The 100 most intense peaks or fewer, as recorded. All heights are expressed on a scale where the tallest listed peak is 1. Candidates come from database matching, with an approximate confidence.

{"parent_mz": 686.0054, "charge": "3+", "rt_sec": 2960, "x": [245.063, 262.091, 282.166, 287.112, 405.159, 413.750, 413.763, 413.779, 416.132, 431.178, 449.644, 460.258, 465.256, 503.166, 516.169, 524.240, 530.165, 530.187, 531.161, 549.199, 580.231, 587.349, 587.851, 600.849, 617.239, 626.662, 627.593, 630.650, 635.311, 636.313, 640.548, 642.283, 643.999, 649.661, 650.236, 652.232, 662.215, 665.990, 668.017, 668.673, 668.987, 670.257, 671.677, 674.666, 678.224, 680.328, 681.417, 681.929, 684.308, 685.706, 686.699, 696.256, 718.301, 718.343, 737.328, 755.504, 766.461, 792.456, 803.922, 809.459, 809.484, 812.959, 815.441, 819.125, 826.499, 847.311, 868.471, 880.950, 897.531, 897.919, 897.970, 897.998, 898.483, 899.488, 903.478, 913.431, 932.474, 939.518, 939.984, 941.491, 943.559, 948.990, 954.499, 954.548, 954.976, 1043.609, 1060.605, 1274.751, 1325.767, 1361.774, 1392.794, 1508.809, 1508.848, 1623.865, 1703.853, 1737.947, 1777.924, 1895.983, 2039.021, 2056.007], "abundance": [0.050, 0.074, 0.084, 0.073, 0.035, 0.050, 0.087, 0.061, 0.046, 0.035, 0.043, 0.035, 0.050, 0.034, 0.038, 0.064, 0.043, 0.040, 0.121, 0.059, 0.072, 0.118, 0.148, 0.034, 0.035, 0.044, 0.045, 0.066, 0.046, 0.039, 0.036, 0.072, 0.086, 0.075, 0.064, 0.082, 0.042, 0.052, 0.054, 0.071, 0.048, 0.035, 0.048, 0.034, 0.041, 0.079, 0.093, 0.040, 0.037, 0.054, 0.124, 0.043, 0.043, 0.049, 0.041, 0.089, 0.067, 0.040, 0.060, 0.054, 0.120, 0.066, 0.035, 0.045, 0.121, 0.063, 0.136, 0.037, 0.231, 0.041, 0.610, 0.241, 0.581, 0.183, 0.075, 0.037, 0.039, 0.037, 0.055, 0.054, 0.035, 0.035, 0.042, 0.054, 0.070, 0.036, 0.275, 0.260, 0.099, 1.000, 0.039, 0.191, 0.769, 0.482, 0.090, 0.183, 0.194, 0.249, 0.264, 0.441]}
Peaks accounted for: y7 at 826.499, y7++ at 413.750, y8 at 897.531, y9 at 1060.605, y10++ at 587.349, y11 at 1274.751, y12 at 1361.774, y13 at 1508.809, y14 at 1623.865, y16++ at 897.970, y17 at 1895.983, b2 at 262.091, y7-NH3 at 809.459, y14-NH3++ at 803.922, y16-NH3 at 1777.924, y17-NH3++ at 939.984, b4-NH3 at 416.132, b5-H2O at 530.165, b5-NH3 at 531.161, b6-NH3 at 678.224, precursor-NH3+++ at 680.328, precursor at 2056.007, y10++ iso1 at 587.851
Assignment: C[+57.0215]TGNDFSTLYAPLIRDGR
Match confidence: confident
Modified residues: carbamidomethylation on C1
Theoretical neutral mass: 2054.9844 Da
Error: +4.9 ppm
Explained intensity: 44%
Cleavages seen: 10 of 17
Precursor neutral mass: 2054.994 Da
Peptide ends: one end was not made by the enzyme

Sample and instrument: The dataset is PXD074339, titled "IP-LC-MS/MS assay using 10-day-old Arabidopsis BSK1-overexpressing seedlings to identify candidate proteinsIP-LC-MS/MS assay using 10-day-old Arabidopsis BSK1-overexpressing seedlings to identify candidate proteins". Species sampled: Arabidopsis thaliana. Sample details: material: seedlings; time: 10 days; extract: anti-GFP immunoprecipitation. Digestion enzyme: trypsin. Spectra from timsTOF Pro, fragmentation method CID.